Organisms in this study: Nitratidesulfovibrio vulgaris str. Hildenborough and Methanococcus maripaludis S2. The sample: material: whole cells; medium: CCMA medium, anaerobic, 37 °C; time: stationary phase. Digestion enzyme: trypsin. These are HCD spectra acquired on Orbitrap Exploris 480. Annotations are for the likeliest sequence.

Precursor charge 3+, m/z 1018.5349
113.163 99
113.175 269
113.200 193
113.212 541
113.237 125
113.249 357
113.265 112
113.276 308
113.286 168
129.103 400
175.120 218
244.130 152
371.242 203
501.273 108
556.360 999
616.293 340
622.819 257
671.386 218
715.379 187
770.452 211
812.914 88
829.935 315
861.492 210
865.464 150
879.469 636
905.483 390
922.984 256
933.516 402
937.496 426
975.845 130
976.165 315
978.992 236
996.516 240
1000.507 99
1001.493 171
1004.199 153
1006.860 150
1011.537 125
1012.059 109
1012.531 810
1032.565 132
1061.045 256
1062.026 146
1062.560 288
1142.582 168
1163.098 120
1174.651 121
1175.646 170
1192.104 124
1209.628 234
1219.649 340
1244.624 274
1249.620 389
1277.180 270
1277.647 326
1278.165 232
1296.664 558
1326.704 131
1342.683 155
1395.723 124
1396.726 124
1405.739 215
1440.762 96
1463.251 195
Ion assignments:
y1 +R 175.12
y3 +PV 371.24
y5 +GK 556.36
y6 +D 671.39
y7 +V 770.45
y8 +Y 933.52
y9 +E 1062.56
y10 +F 1209.63
y11 +S 1296.66
y12 +V 1395.72
y14²⁺ +TQ 812.91
y16²⁺ +GK 905.48
y18²⁺ +PD 1011.54
y20²⁺ +FR 1163.10
y21²⁺ +I 1219.65
y22²⁺ +D 1277.18
y23²⁺ +V 1326.70
y25²⁺ +GT 1405.74
y25³⁺ 937.50
y26²⁺ +D 1463.25
b2 +KD 244.13
b5 +GTV 501.27
b6 +D 616.29
b9 +IFR 1032.57
b11 +PD 1244.62
b11²⁺ 622.82
b13²⁺ +GK 715.38
b15²⁺ +TQ 829.94
b16²⁺ +V 879.47
b17²⁺ +S 922.98
b18²⁺ +F 996.52
b19²⁺ +E 1061.05
b20²⁺ +Y 1142.58
b21²⁺ +V 1192.10
b22²⁺ +D 1249.62
y25-H2O²⁺ 1396.73
precursor-H2O³⁺ 1012.53
Proposed sequence: KDGTVDIFRPDGKTQVSFEYVDGKPVR (confidence 99%)
PTMs: none | Calculated monoisotopic mass: 3052.5618 Da | Mass error: +6.9 ppm | Intensity explained: 66% | From protein: S-adenosylmethionine synthase (metK, Q729A3) | Protein positions: 158-184